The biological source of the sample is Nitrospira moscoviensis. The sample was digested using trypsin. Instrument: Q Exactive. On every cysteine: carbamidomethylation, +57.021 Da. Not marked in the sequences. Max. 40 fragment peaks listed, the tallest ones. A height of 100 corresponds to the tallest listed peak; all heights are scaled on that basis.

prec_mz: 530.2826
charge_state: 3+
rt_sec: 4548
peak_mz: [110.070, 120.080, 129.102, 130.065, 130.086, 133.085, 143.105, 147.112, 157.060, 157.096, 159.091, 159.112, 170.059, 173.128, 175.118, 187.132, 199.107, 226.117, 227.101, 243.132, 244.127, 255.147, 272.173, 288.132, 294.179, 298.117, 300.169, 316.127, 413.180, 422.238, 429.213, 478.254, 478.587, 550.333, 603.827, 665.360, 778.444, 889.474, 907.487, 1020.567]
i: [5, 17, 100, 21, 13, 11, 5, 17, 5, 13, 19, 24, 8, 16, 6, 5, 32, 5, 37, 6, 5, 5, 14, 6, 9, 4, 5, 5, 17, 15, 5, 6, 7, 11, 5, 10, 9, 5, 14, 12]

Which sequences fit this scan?
GVPEWLELDKGAFK (99%)

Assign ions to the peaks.
147.112 → y1
294.179 → y2
422.238 → y4
550.333 → y5
665.360 → y6
778.444 → y7
907.487 → y8
1020.567 → y9
603.827 → y10²⁺
478.254 → y12³⁺
157.096 → b2
130.086 → y1-NH3
889.474 → y8-H2O
129.102 → a2
199.107 → int. PE-CO
227.101 → int. PE
243.132 → int. LE
244.127 → int. DK
272.173 → int. WL-CO
288.132 → int. EW-CO
298.117 → int. EW-H2O
300.169 → int. WL
316.127 → int. EW
413.180 → int. PEW
429.213 → int. EWL
120.080 → imm F
159.091 → imm W
478.587 → y12³⁺ M+1